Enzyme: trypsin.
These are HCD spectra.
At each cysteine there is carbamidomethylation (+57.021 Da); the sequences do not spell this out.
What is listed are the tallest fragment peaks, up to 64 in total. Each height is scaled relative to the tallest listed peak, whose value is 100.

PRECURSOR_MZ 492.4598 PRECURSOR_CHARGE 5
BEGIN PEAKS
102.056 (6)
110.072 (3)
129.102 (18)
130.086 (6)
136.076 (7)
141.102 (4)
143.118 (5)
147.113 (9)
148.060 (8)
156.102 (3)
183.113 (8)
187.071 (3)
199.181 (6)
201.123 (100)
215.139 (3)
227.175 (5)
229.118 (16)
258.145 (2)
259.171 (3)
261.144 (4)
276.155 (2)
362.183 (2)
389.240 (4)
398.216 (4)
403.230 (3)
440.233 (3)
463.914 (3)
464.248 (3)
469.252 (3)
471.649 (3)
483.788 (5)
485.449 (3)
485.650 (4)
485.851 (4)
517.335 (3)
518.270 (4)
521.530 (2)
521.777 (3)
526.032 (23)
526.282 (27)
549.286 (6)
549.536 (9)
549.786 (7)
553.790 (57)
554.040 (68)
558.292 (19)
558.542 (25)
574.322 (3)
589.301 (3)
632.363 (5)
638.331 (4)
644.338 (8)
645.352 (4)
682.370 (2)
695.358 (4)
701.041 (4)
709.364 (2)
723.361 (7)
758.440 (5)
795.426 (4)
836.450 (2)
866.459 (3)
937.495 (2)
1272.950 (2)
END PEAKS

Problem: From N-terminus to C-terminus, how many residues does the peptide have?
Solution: Peptide length = 21 residues.

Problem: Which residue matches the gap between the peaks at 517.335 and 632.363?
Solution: The gap is 115.028, which matches aspartate (D), residue mass 115.027.

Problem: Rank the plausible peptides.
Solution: DLEGLSQRHEEKVAAYDKLEK
Certainty: 0.99
Lower-ranked matches: none found

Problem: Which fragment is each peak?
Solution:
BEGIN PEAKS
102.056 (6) [imm E]
110.072 (3) [imm H]
129.102 (18) [y1-H2O]
130.086 (6) [y1-NH3]
136.076 (7) [imm Y]
141.102 (4) [n/a]
143.118 (5) [n/a]
147.113 (9) [y1]
148.060 (8) [n/a]
156.102 (3) [n/a]
183.113 (8) [n/a]
187.071 (3) [n/a]
199.181 (6) [n/a]
201.123 (100) [a2]
215.139 (3) [n/a]
227.175 (5) [n/a]
229.118 (16) [b2]
258.145 (2) [y2-H2O]
259.171 (3) [y4²⁺]
261.144 (4) [n/a]
276.155 (2) [y2]
362.183 (2) [n/a]
389.240 (4) [y3]
398.216 (4) [y6²⁺]
403.230 (3) [n/a]
440.233 (3) [n/a]
463.914 (3) [n/a]
464.248 (3) [n/a]
469.252 (3) [y8²⁺]
471.649 (3) [n/a]
483.788 (5) [n/a]
485.449 (3) [n/a]
485.650 (4) [n/a]
485.851 (4) [n/a]
517.335 (3) [y4]
518.270 (4) [n/a]
521.530 (2) [n/a]
521.777 (3) [n/a]
526.032 (23) [n/a]
526.282 (27) [n/a]
549.286 (6) [n/a]
549.536 (9) [n/a]
549.786 (7) [n/a]
553.790 (57) [n/a]
554.040 (68) [n/a]
558.292 (19) [n/a]
558.542 (25) [n/a]
574.322 (3) [y10-NH3²⁺]
589.301 (3) [n/a]
632.363 (5) [y5]
638.331 (4) [n/a]
644.338 (8) [y16³⁺]
645.352 (4) [n/a]
682.370 (2) [n/a]
695.358 (4) [n/a]
701.041 (4) [y18³⁺]
709.364 (2) [n/a]
723.361 (7) [n/a]
758.440 (5) [n/a]
795.426 (4) [y6]
836.450 (2) [n/a]
866.459 (3) [y7]
937.495 (2) [y8]
1272.950 (2) [n/a]
END PEAKS

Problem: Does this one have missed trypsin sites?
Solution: The chain stayed uncut after R8, K12 and K18, which makes 3.

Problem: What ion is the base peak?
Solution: m/z 201.123: a2, the first 2 residues (DL), charge 1+, minus CO.

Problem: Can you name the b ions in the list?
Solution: b2.

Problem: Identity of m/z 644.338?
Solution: Identity of m/z 644.338: y16³⁺ - the last 16 residues (SQRHEEKVAAYDKLEK), charge 3+.